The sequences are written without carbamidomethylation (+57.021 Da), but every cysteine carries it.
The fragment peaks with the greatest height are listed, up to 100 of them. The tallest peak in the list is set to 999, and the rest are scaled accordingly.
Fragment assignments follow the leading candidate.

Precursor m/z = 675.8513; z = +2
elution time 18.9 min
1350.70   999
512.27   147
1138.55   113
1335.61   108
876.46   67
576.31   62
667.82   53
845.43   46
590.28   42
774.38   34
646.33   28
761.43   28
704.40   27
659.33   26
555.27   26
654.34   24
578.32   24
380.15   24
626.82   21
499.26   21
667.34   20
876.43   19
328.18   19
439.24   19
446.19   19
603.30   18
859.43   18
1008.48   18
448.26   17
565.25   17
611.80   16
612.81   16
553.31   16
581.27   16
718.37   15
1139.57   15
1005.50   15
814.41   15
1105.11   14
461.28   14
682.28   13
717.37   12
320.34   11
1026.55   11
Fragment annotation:
461.28 y4
576.31 y5
704.40 y6
761.43 y7
876.46 y8
512.27 y9++
1138.55 y10
328.18 b3
590.28 b5
859.43 y8-NH3
1005.50 y9-H2O
667.34 precursor-NH3++
1350.70 precursor
Interpretation: VLDFN[Deamidated]GKDTGRK
Estimated confidence: high, 99%
Modifications: deamidation on N5; Monoisotopic mass: 1349.6939 Da; Cleavages seen: 7 of 11; From protein: Large ribosomal subunit protein uL4 (rplD, A5FMY0); Organism: Flavobacterium johnsoniae; Observed mass: 1349.688 Da; Order not fixed by the main ion series: V1-L2, T9-K12

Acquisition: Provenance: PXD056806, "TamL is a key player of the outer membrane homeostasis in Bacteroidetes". The sample was sourced from Flavobacterium johnsoniae. Digested with trypsin. Measurements were performed with timsTOF Pro as the instrument.